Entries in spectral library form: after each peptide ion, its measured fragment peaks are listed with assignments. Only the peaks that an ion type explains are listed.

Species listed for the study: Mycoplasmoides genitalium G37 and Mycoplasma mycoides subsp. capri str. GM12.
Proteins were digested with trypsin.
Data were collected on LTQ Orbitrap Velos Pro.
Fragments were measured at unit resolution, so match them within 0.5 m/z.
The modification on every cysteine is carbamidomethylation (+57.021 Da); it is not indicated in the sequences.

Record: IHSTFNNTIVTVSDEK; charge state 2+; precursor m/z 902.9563
586.48 17 b5
678.62 54 y6
679.54 18 y6 iso1
777.66 30 y7
846.88 54 y15++
890.80 14 y8
991.85 18 y9
1010.82 18 b9-H2O
1028.85 17 b9
1127.87 60 b10
1129.01 27 b10 iso1
1366.96 19 y12
1468.04 100 y13
1530.15 15 b14
1537.04 19 y14-H2O
1538.15 22 y14-H2O iso1
1555.19 93 y14
1556.13 70 y14 iso1
Confidence in the match: confident, 99%